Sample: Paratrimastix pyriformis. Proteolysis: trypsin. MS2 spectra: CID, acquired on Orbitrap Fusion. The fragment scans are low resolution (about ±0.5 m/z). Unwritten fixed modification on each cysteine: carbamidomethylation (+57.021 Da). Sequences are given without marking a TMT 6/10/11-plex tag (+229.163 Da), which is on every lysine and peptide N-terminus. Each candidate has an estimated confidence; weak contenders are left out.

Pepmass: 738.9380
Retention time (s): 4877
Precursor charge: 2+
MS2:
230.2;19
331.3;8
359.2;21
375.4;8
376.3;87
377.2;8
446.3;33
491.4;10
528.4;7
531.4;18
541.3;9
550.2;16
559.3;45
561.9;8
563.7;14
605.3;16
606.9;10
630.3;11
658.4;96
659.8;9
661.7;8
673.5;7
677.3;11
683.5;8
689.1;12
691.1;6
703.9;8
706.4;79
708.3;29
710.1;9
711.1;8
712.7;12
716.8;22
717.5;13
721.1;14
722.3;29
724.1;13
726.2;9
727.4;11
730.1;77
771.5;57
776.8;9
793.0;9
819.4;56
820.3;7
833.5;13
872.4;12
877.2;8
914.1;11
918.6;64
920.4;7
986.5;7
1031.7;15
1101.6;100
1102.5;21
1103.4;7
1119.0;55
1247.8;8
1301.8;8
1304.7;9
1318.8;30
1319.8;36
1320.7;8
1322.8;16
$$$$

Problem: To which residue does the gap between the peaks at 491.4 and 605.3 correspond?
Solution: Observed 113.9, residue mass 114.0, matched to asparagine (N).

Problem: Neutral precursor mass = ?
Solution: That works out to 1475.861 Da: (m/z − 1.00728) × 2.

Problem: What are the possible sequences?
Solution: ESIVITNDK (confident, 99%)

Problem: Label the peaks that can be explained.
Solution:
  331.3 a1
  359.2 b1
  376.3 y1
  377.2 y1 isotope
  446.3 b2
  491.4 y2
  531.4 a3
  541.3 b3-H2O
  559.3 b3
  605.3 y3
  658.4 b4
  706.4 y4
  730.1 precursor-H2O++
  771.5 b5
  819.4 y5
  820.3 y5 isotope
  918.6 y6
  986.5 b7
  1031.7 y7
  1101.6 b8
  1102.5 b8 isotope

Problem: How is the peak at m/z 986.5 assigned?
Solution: m/z 986.5, ion b7, the first 7 residues (ESIVITN), charge 1+.